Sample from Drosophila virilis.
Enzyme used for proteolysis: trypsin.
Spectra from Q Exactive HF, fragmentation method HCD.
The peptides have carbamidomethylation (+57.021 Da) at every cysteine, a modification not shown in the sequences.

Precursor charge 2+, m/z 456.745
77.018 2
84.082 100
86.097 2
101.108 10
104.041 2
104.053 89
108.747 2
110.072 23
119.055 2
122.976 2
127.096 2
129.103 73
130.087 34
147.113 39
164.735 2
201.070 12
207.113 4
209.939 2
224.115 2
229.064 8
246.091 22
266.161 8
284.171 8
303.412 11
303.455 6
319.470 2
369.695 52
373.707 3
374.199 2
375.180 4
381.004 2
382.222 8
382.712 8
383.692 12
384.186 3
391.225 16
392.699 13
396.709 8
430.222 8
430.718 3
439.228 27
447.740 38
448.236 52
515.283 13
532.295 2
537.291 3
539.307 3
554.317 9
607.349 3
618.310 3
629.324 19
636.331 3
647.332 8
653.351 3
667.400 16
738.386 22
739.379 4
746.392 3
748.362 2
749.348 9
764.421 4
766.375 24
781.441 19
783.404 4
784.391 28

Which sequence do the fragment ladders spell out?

The precursor at m/z 456.745, charge 2+, has a neutral mass of 911.475 Da.

The y ladder begins at 19.018 (water plus a proton) and is read from the C-terminus:
y1 147.113: +128.095 = K
y2 284.171: +137.058 = H
y4 554.317: +270.146 = a gap consistent with N + R
y5 667.400: +113.083 = L/I
y6 781.441: +114.041 = N
Whole peptide (MH+) minus the last y ion: 131.04 = M

b-ion ladder, read starting at the N-terminus, from a single proton (1.007):
b2 246.091: +245.084 = a gap consistent with M + N
b4 515.283: +269.192 = a gap consistent with L/I + R
b5 629.324: +114.041 = N
b6 766.375: +137.051 = H
Whole peptide (MH+, less water) minus the last b ion: 128.10 = K

b 515.283 plus y 554.317 differs from the neutral mass plus two protons by 156.11 = R

It matches MNLRNHK, which is 911.476 Da by calculation. The masses do not tell L from I, so that choice is not read from the ladders.

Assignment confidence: 0.98
Annotated peaks: 147.113 = y1, 284.171 = y2, 554.317 = y4, 667.400 = y5, 781.441 = y6, 391.225 = y6^2+, 246.091 = b2, 515.283 = b4, 629.324 = b5, 766.375 = b6, 383.692 = b6^2+, 129.103 = y1-H2O, 130.087 = y1-NH3, 266.161 = y2-H2O, 537.291 = y4-NH3, 764.421 = y6-NH3, 382.712 = y6-NH3^2+, 229.064 = b2-NH3, 748.362 = b6-H2O, 749.348 = b6-NH3, 375.180 = b6-NH3^2+, 738.386 = a6, 447.740 = p-H2O^2+, 448.236 = p-NH3^2+, 84.082 = Imm-K-NH3, 86.097 = Imm-L/I, 101.108 = Imm-K, 104.053 = Imm-M, 110.072 = Imm-H